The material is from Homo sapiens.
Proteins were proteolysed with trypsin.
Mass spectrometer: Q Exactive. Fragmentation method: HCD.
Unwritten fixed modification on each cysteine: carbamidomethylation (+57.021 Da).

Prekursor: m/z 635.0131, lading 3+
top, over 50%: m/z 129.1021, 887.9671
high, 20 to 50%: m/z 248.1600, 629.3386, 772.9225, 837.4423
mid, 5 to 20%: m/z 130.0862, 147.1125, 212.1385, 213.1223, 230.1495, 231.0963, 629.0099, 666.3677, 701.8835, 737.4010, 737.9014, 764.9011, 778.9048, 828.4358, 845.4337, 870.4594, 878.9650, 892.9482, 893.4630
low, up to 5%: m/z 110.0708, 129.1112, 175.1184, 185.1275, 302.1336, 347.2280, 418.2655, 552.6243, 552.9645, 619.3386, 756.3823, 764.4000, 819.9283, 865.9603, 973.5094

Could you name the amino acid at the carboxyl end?
Lysine (K).

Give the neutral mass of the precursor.
Neutral mass: 1902.017 Da; formula: (m/z − 1.00728) × 3.

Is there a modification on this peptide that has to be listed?
No modifications to list.

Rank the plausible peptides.
KTEAAATTRKPESNAVTK
Confidence in the match: confident

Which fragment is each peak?
129.1021 (y1-H2O) | 130.0862 (y1-NH3) | 147.1125 (y1) | 212.1385 (b2-H2O) | 213.1223 (b2-NH3) | 230.1495 (b2) | 231.0963 (internal-TE) | 248.1600 (y2) | 302.1336 (internal-TEA) | 347.2280 (y3) | 418.2655 (y4) | 619.3386 (y6) | 629.0099 (precursor-H2O+++) | 629.3386 (precursor-NH3+++) | 666.3677 (y12++) | 701.8835 (y13++) | 737.4010 (y14++) | 737.9014 (y14++ isotope) | 756.3823 (b8-H2O) | 772.9225 (y15++) | 778.9048 (b15++) | 819.9283 (b16-NH3++) | 828.4358 (b16++) | 837.4423 (y16++) | 845.4337 (y8) | 878.9650 (b17++) | 887.9671 (y17++)

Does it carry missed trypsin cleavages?
2 (after K1 and R9).

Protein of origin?
Microtubule-associated protein 4 (MAP4, P27816), residues 959 to 976.